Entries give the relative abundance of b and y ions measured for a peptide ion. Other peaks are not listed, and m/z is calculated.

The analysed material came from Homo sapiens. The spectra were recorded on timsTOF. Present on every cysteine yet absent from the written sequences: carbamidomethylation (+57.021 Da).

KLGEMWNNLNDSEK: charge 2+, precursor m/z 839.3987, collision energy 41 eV
478.214 ... 100.0 (y4) | 592.257 ... 89.8 (y5) | 428.250 ... 71.4 (b4) | 299.208 ... 68.4 (b3) | 819.384 ... 67.3 (y7) | 1119.506 ... 64.3 (y9) | 973.456 ... 55.1 (b8) | 559.291 ... 54.1 (b5) | 1402.642 ... 54.1 (b12) | 1531.685 ... 51.0 (b13) |
1086.540 ... 46.9 (b9) | 1315.610 ... 41.8 (b11) | 745.370 ... 28.6 (b6) | 705.341 ... 26.5 (y6) | 933.427 ... 26.5 (y8) | 1250.547 ... 22.4 (y10)

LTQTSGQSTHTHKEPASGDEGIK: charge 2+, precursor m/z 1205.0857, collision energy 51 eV
705.341 ... 100.0 (y7) | 446.261 ... 85.4 (y4) | 716.357 ... 75.6 (b7) | 803.389 ... 75.6 (b8) | 1002.474 ... 72.0 (y10) | 1606.782 ... 62.2 (y15) | 1130.569 ... 53.7 (y11) | 873.431 ... 32.9 (y9)

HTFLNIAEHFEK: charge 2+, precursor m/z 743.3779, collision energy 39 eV
689.325 ... 100.0 (y5) | 423.224 ... 67.2 (y3) | 386.182 ... 50.9 (b3) | 239.114 ... 47.4 (b2) | 760.362 ... 43.8 (y6) | 797.430 ... 41.5 (b7) | 726.393 ... 40.4 (b6) | 987.489 ... 32.7 (y8) | 560.283 ... 32.2 (y4) | 926.473 ... 29.2 (b8) |
1100.573 ... 26.3 (y9) | 1247.642 ... 25.7 (y10) | 613.309 ... 22.2 (b5)

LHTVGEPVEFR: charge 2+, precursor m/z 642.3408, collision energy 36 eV
251.150 ... 100.0 (b2) | 647.351 ... 63.4 (y5) | 833.415 ... 56.2 (y7) | 776.394 ... 51.8 (y6) | 1033.531 ... 46.4 (y9) | 637.330 ... 45.5 (b6) | 932.484 ... 37.5 (y8)

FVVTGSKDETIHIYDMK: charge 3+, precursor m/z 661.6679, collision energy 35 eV
657.838 ... 100.0 (b12++) | 819.396 ... 95.6 (y14++) | 868.930 ... 93.9 (y15++) | 346.213 ... 90.0 (b3) | 393.180 ... 89.5 (y3) | 556.244 ... 72.8 (y4) | 669.328 ... 65.0 (y5) | 247.144 ... 62.2 (b2) | 532.767 ... 58.9 (b10++) | 278.153 ... 54.4 (y2) |
591.314 ... 54.4 (b6) | 696.845 ... 46.7 (y11++) | 806.387 ... 46.1 (y6) | 853.425 ... 44.4 (b15++) | 918.464 ... 42.8 (y16++) | 1020.518 ... 41.7 (y8) | 918.945 ... 38.9 (b16++) | 768.872 ... 31.1 (y13++) | 740.361 ... 30.6 (y12++) | 1064.526 ... 26.7 (b10) |
1149.561 ... 26.7 (y9) | 919.471 ... 25.0 (y7) | 1264.588 ... 23.3 (y10) | 504.282 ... 21.7 (b5) | 834.436 ... 21.7 (b8)